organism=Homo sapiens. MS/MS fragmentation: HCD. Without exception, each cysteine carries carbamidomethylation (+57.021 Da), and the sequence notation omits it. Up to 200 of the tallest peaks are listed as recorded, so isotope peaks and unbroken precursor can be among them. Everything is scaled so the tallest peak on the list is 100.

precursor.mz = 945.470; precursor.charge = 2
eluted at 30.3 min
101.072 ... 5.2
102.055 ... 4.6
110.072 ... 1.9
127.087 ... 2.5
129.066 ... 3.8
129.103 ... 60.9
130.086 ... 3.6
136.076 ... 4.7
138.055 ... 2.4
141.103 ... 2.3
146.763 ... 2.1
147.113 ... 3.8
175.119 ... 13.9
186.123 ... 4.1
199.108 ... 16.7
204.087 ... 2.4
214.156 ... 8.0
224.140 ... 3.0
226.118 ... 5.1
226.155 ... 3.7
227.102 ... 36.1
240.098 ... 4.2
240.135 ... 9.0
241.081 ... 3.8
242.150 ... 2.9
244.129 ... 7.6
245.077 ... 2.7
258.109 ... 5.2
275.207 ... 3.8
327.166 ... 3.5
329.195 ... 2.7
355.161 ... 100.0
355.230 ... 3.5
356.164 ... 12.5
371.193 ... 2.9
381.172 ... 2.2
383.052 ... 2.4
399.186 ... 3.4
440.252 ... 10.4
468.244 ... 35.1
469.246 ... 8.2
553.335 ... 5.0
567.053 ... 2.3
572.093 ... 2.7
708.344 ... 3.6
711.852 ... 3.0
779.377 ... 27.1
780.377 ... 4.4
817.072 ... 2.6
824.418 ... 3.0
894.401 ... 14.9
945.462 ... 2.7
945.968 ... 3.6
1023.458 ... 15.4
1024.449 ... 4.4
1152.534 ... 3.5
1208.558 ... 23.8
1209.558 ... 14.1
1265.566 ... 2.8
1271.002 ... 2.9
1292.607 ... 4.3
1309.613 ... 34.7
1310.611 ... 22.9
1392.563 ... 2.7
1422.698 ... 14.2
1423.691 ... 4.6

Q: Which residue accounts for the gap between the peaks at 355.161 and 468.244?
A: They sit 113.083 apart, and that matches leucine or isoleucine (L/I) (residue mass 113.084).

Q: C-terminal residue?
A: Arginine, symbol R.

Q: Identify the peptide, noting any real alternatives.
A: PEQLITGKEDAANNYAR
Certainty: almost certain
Alternatives: none close

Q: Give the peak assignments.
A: 175.119 -> y1, 708.344 -> y6, 779.377 -> y7, 894.401 -> y8, 1023.458 -> y9, 1208.558 -> y11, 1309.613 -> y12, 1422.698 -> y13, 711.852 -> y13++, 227.102 -> b2, 355.161 -> b3, 468.244 -> b4, 199.108 -> a2, 327.166 -> a3, 440.252 -> a4, 186.123 -> internal GK, 214.156 -> internal QL-CO, 240.098 -> internal EQ-H2O, 242.150 -> internal QL, 245.077 -> internal ED, 258.109 -> internal EQ, 371.193 -> internal EQL, 101.072 -> immonium Q, 102.055 -> immonium E, 136.076 -> immonium Y, 356.164 -> b3 isotope, 469.246 -> b4 isotope, 780.377 -> y7 isotope, 1209.558 -> y11 isotope, 1310.611 -> y12 isotope, 1423.691 -> y13 isotope